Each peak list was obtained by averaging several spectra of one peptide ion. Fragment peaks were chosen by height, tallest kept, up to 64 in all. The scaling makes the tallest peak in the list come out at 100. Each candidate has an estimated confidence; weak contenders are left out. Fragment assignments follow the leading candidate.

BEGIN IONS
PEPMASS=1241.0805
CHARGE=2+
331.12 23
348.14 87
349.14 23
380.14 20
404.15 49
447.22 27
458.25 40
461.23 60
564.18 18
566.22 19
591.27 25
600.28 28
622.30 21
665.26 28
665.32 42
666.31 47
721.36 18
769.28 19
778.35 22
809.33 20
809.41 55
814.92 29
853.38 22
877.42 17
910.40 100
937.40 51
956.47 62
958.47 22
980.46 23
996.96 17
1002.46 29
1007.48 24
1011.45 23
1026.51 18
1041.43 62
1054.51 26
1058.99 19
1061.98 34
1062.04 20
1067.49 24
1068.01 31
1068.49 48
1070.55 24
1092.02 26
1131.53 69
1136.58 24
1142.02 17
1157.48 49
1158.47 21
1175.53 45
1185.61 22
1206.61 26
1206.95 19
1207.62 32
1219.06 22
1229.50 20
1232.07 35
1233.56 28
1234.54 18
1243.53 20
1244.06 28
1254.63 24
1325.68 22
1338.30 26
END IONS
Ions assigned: y(9) 910.40 | y(3) 348.14 | b(22)^2 1131.53 | b(9) 956.47 | y(10) 1041.43 | y(4) 461.23 | b(8) 809.41 | b(19)^2 937.40 | y(6) 665.32 | b(5) 458.25 | parent-H2O^2 1232.07 | y(20)^2 1061.98 | b(21)^2 isotope 1068.01 | b(20)-NH3^2 1002.46 | y(5)-NH3 591.27 | b(21)^2 1067.49 | b(12) 1254.63 | y(3) isotope 349.14 | y(3)-NH3 331.12 | y(7)-H2O 778.35 | y(8) 853.38 | b(13) 1325.68 | b(21)-NH3^2 1058.99
Suggested sequence: VTTGVDHVFNLAADMGGMGFIQSN (99%)
PTMs: none
Formula: C107H165N29O35S2
Monoisotopic mass: 2480.1464 Da
Intensity explained: 48%
Bond coverage: 14 of 23

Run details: The biological source of the sample is Zea mays. For these spectra the fragmentation method was CID.